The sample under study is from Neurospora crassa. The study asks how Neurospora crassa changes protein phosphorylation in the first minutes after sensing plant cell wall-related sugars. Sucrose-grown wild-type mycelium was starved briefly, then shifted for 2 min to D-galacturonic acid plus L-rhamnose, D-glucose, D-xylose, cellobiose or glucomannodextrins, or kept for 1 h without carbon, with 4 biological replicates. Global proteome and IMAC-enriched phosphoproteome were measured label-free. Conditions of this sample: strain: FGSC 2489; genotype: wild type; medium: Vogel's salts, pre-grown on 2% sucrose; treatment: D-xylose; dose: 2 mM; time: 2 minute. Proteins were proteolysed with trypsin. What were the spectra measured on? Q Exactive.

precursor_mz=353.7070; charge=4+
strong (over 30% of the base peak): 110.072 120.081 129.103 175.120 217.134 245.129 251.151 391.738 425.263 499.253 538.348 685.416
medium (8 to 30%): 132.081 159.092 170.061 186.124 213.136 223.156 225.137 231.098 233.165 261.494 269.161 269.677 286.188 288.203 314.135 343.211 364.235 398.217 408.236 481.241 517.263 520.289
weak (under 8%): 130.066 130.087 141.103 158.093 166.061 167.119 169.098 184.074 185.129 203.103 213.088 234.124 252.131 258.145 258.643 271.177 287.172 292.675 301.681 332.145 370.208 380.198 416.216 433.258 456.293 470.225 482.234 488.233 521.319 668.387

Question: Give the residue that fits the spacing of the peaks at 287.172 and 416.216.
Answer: The interval measures 129.044 and matches glutamate (E), residue mass 129.043.

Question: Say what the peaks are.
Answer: 175.12 (y_1); 288.20 (y_2); 425.26 (y_3); 213.14 (y_3²⁺); 538.35 (y_4); 269.68 (y_4²⁺); 685.42 (y_5); 343.21 (y_5²⁺); 391.74 (y_6²⁺); 261.49 (y_6³⁺); 186.12 (b_2); 287.17 (b_3); 416.22 (b_4); 517.26 (b_5); 158.09 (y_1-NH3); 271.18 (y_2-NH3); 408.24 (y_3-NH3); 521.32 (y_4-NH3); 668.39 (y_5-NH3); 169.10 (b_2-NH3); 269.16 (b_3-H2O); 499.25 (b_5-H2O); 203.10 (TE-CO internal); 213.09 (TE-H2O internal); 217.13 (PF-CO internal); 223.16 (LH-CO internal); 231.10 (TE internal); 245.13 (PF internal); 251.15 (LH internal); 314.14 (TET-H2O internal); 332.15 (TET internal); 364.24 (LHL internal); 398.22 (FLH internal); 110.07 (imm. H); 120.08 (imm. F)

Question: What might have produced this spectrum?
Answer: GKTETIPFLHLR - almost certain

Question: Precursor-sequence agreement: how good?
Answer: The m/z should be 353.7069 in theory, so the error is +0.4 ppm.

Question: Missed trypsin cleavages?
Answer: The count is 1, after K2.

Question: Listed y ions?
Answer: y1, y2, y3, y4, y5 and y6.